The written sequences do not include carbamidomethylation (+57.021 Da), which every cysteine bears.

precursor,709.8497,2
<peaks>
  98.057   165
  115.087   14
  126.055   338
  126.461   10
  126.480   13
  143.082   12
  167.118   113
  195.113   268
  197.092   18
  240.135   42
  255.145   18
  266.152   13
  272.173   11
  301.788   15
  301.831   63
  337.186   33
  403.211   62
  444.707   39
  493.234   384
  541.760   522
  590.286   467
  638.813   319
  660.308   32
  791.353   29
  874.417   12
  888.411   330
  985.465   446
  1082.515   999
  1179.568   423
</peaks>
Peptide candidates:
- AAPPPPPMQEMPR (99%)
Modifications: none; Elemental formula: C62H99N17O17S2; Mass error: +0.2 ppm; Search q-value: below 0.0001; Taxon: Sordaria macrospora; Neutral mass: 1417.685 Da
Ions assigned: a2+ 115.087 | b2+ 143.082 | internal-PP-CO 167.118 | internal-PP 195.113 | b3+ 240.135 | y2-NH3+ 255.145 | internal-APP 266.152 | y2+ 272.173 | b4+ 337.186 | y3+ 403.211 | y7++ 444.707 | y8++ 493.234 | y9++ 541.760 | y10++ 590.286 | y11++ 638.813 | y5+ 660.308 | y6+ 791.353 | y7+ 888.411 | y8+ 985.465 | y9+ 1082.515 | y10+ 1179.568

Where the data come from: The sample derives from Sordaria macrospora. Sample conditions: strain: R19027 (wild type); genotype: wild type; genome: PRJNA391581; material: mycelium; time: 7 days; medium: BMM liquid medium; method: trypsin digestion, pH 8. The sample was digested using trypsin.